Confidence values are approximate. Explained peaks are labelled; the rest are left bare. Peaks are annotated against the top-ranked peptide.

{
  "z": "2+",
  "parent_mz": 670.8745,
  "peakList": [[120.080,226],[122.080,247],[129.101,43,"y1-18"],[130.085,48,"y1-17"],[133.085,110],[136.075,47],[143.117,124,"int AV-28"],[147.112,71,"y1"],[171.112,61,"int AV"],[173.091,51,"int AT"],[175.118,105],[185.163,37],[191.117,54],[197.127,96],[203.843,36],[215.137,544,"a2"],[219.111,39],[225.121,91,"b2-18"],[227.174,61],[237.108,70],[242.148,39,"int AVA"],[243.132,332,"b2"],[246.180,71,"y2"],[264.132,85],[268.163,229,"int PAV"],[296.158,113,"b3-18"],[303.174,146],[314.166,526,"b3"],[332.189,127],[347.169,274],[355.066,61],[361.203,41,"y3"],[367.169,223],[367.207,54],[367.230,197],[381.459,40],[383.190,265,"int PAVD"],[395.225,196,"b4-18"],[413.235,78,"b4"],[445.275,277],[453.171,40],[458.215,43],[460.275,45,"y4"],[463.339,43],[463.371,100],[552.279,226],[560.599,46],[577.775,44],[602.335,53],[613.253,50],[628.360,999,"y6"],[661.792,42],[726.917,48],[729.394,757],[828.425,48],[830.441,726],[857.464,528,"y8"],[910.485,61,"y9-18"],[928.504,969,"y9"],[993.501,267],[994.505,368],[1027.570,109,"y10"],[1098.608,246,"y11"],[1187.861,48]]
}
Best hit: ELAVATQPAVDVK
Conf.: 99%
Also possible: -
Mods: none; Error: -0.2 ppm; Matched intensity: 51%; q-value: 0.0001; Measured neutral mass: 1339.734 Da; Stretches of unproven order: E1-L2, T6-Q7, P8-A9

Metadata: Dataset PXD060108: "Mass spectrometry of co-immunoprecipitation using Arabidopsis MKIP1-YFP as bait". Organism of origin: Arabidopsis thaliana. Recorded for this sample: strain: Col-0; extract: anti-YFP co-immunoprecipitate. The peptides result from digestion with trypsin. Measured on Q Exactive. Note that fragments of known charge are reported as if singly charged.